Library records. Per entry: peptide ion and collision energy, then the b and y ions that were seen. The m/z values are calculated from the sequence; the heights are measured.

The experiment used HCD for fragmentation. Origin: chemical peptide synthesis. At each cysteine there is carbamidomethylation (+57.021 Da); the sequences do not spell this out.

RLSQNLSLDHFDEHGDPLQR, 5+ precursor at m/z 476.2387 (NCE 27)
175.119 = 60 (y1), 243.145 = 11 (b4++), 257.161 = 44 (y4++), 270.192 = 269 (b2), 300.167 = 55 (b5++), 303.178 = 105 (y2), 356.709 = 17 (b6++), 357.224 = 210 (b3),
400.225 = 11 (b7++), 411.714 = 133 (y7++), 416.262 = 26 (y3), 450.878 = 133 (y11+++), 476.236 = 365 (y8++), 476.241 = 365 (b12+++), 485.283 = 337 (b4), 489.220 = 169 (y12+++),
513.314 = 613 (y4), 526.915 = 389 (y13+++), 555.925 = 999 (y14+++), 593.620 = 149 (y15+++), 599.326 = 551 (b5), 607.283 = 112 (y10++), 628.341 = 36 (y5), 631.634 = 64 (y16+++),
675.813 = 122 (y11++), 685.363 = 235 (y6), 712.410 = 16 (b6), 733.326 = 151 (y12++), 789.868 = 34 (y13++), 822.422 = 17 (y7), 833.384 = 92 (y14++)

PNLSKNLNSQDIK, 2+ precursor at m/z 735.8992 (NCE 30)
147.113 = 294 (y1), 212.103 = 999 (b2), 260.197 = 680 (y2), 325.187 = 459 (b3), 375.224 = 133 (y3), 384.224 = 37 (b7++), 412.219 = 154 (b4), 503.282 = 54 (y4),
530.293 = 33 (y9++), 540.314 = 155 (b5), 573.809 = 76 (y10++), 590.314 = 197 (y5), 606.304 = 427 (b11++), 630.351 = 131 (y11++), 654.357 = 70 (b6), 662.846 = 36 (b12++),
687.373 = 263 (y12++), 704.357 = 243 (y6), 767.441 = 131 (b7), 817.441 = 180 (y7), 881.484 = 95 (b8), 931.484 = 464 (y8), 968.516 = 39 (b9), 1059.579 = 255 (y9),
1096.575 = 49 (b10), 1146.611 = 481 (y10), 1211.601 = 302 (b11), 1259.695 = 208 (y11), 1324.686 = 67 (b12), 1373.738 = 28 (y12)

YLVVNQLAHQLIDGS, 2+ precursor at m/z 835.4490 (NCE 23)
106.050 = 14 (y1), 163.071 = 49 (y2), 277.155 = 654 (b2), 278.098 = 230 (y3), 376.223 = 498 (b3), 391.182 = 302 (y4), 475.292 = 156 (b4), 504.266 = 46 (y5),
519.790 = 7 (b9++), 541.285 = 18 (y10++), 583.819 = 573 (b10++), 589.334 = 62 (b5), 632.325 = 55 (y6), 640.362 = 999 (b11++), 696.904 = 394 (b12++), 717.393 = 74 (b6),
753.917 = 8 (y14++), 754.417 = 579 (b13++), 769.384 = 116 (y7), 782.928 = 177 (b14++), 830.477 = 63 (b7), 840.421 = 120 (y8), 901.514 = 50 (b8), 953.505 = 83 (y9),
1038.573 = 50 (b9), 1081.564 = 47 (y10), 1166.632 = 97 (b10), 1195.607 = 201 (y11), 1279.716 = 384 (b11), 1294.675 = 173 (y12), 1392.800 = 197 (b12), 1507.827 = 12 (b13)

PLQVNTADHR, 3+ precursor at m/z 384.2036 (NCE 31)
156.593 = 54 (y2++), 175.119 = 227 (y1), 211.144 = 124 (b2), 214.106 = 15 (y3++), 249.625 = 39 (y4++), 300.148 = 42 (y5++), 312.178 = 999 (y2), 339.203 = 334 (b3),
357.170 = 37 (y6++), 406.704 = 23 (y7++), 427.205 = 256 (y3), 438.271 = 134 (b4), 470.733 = 19 (y8++), 498.242 = 226 (y4), 527.275 = 21 (y9++), 552.314 = 87 (b5),
599.290 = 149 (y5), 653.362 = 17 (b6), 713.333 = 136 (y6), 812.401 = 99 (y7)

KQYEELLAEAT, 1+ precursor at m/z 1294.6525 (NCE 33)
120.066 = 8 (y1), 191.103 = 18 (y2), 257.161 = 228 (b2), 320.145 = 11 (y3), 391.182 = 11 (y4), 420.224 = 274 (b3), 549.267 = 312 (b4), 678.309 = 516 (b5),
791.393 = 999 (b6), 875.436 = 24 (y8), 904.477 = 826 (b7), 975.515 = 590 (b8), 1104.557 = 391 (b9), 1175.594 = 259 (b10)

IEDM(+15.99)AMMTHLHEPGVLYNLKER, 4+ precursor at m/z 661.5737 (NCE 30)
175.119 = 185 (y1), 243.134 = 826 (b2), 358.161 = 532 (b3), 411.727 = 99 (y6++), 432.257 = 154 (y3), 468.269 = 168 (y7++), 545.341 = 66 (y4), 594.840 = 999 (y10++),
602.660 = 68 (y15+++), 646.340 = 159 (y16+++), 659.383 = 321 (y5), 690.020 = 291 (y17+++), 713.699 = 342 (y18+++), 727.891 = 260 (y12++), 762.711 = 192 (y19+++), 784.433 = 112 (y13++),
801.054 = 616 (y20+++), 822.447 = 535 (y6), 844.068 = 216 (y21+++), 852.963 = 143 (y14++), 854.878 = 211 (b15++), 903.487 = 173 (y15++), 935.531 = 231 (y7), 969.007 = 258 (y16++),
1034.527 = 165 (y17++), 1070.046 = 211 (y18++), 1188.674 = 340 (y10)

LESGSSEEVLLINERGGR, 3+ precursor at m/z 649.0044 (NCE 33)
175.119 = 15 (y1), 243.134 = 153 (b2), 289.162 = 18 (y3), 330.166 = 16 (b3), 344.678 = 4 (y6++), 401.220 = 12 (y7++), 445.263 = 22 (y4), 457.762 = 25 (y8++),
514.304 = 50 (y9++), 563.838 = 56 (y10++), 628.359 = 97 (y11++), 688.349 = 8 (y6), 692.881 = 64 (y12++), 736.397 = 113 (y13++), 779.913 = 89 (y14++), 801.433 = 12 (y7),
808.424 = 177 (y15++), 851.940 = 999 (y16++), 857.436 = 22 (b16++), 914.517 = 11 (y8), 916.461 = 165 (y17++), 1027.601 = 10 (y9), 1255.712 = 3 (y11)

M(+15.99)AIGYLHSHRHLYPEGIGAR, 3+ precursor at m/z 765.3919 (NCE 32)
175.119 = 147 (y1), 219.080 = 287 (b2), 332.164 = 326 (b3), 473.283 = 146 (y5), 634.847 = 45 (y11++), 660.325 = 145 (b11++), 699.378 = 344 (y7), 703.376 = 247 (y12++),
716.867 = 111 (b12++), 746.892 = 303 (y13++), 798.399 = 71 (b13++), 815.422 = 504 (y14++), 862.442 = 197 (y8), 871.964 = 263 (y15++), 953.495 = 211 (y16++), 975.526 = 71 (y9),
982.006 = 999 (y17++), 1038.548 = 353 (y18++), 1074.067 = 49 (y19++), 1112.585 = 50 (y10)

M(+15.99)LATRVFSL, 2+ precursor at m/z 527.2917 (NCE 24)
132.102 = 166 (y1), 219.134 = 437 (y2), 261.127 = 430 (b2), 332.164 = 218 (b3), 344.694 = 79 (b6++), 366.202 = 87 (y3), 418.228 = 147 (b7++), 433.212 = 31 (b4),
461.744 = 320 (b8++), 465.271 = 17 (y4), 589.313 = 59 (b5), 621.372 = 95 (y5), 688.381 = 220 (b6), 722.420 = 467 (y6), 793.457 = 999 (y7), 835.449 = 364 (b7),
906.541 = 104 (y8), 922.482 = 148 (b8)